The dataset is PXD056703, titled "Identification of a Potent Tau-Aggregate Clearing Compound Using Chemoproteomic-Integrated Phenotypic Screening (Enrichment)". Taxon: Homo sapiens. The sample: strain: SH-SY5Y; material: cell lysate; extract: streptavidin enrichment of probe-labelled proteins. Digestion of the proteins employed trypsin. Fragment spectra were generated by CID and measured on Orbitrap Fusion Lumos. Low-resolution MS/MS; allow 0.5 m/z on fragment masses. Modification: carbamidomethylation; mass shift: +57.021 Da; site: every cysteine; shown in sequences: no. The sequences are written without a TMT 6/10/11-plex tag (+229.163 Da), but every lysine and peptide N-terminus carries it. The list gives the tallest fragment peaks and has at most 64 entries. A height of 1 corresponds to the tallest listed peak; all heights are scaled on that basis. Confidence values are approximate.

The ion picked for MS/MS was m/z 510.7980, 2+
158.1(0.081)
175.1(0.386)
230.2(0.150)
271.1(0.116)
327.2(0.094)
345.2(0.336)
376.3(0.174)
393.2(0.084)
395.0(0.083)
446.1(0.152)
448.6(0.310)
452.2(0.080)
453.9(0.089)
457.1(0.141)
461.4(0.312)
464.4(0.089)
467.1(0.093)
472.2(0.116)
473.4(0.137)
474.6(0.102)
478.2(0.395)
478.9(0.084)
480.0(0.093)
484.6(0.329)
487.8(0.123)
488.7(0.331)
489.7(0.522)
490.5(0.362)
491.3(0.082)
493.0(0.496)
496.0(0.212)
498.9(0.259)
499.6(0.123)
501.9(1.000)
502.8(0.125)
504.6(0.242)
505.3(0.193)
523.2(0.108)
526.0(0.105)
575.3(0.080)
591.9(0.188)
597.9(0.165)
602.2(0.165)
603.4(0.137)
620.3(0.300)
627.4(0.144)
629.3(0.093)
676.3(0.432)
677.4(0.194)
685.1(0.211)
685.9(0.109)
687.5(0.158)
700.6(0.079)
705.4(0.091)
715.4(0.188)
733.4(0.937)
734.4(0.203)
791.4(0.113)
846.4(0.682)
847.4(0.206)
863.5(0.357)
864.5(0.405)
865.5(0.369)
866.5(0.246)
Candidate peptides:
#1 DTSSLLR, probability 99%
PTMs: only the fixed ones
Bonds covered: 5 of 6
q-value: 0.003
Observed mass: 1019.581 Da
Residues whose order the peaks leave open: none
Peaks accounted for:
158.1(0.081) [y_1-NH3]
175.1(0.386) [y_1]
230.2(0.150) [?]
271.1(0.116) [?]
327.2(0.094) [?]
345.2(0.336) [b_1]
376.3(0.174) [?]
393.2(0.084) [?]
395.0(0.083) [?]
446.1(0.152) [b_2]
448.6(0.310) [?]
452.2(0.080) [?]
453.9(0.089) [?]
457.1(0.141) [?]
461.4(0.312) [?]
464.4(0.089) [?]
467.1(0.093) [?]
472.2(0.116) [?]
473.4(0.137) [?]
474.6(0.102) [?]
478.2(0.395) [?]
478.9(0.084) [?]
480.0(0.093) [?]
484.6(0.329) [?]
487.8(0.123) [?]
488.7(0.331) [?]
489.7(0.522) [?]
490.5(0.362) [?]
491.3(0.082) [?]
493.0(0.496) [?]
496.0(0.212) [?]
498.9(0.259) [?]
499.6(0.123) [?]
501.9(1.000) [p-H2O 2+]
502.8(0.125) [?]
504.6(0.242) [?]
505.3(0.193) [a_3]
523.2(0.108) [?]
526.0(0.105) [?]
575.3(0.080) [y_5]
591.9(0.188) [?]
597.9(0.165) [?]
602.2(0.165) [b_4-H2O]
603.4(0.137) [?]
620.3(0.300) [b_4]
627.4(0.144) [?]
629.3(0.093) [?]
676.3(0.432) [y_6]
677.4(0.194) [y_6 isotope]
685.1(0.211) [?]
685.9(0.109) [?]
687.5(0.158) [?]
700.6(0.079) [?]
705.4(0.091) [?]
715.4(0.188) [b_5-H2O]
733.4(0.937) [b_5]
734.4(0.203) [b_5 isotope]
791.4(0.113) [?]
846.4(0.682) [b_6]
847.4(0.206) [b_6 isotope]
863.5(0.357) [?]
864.5(0.405) [?]
865.5(0.369) [?]
866.5(0.246) [?]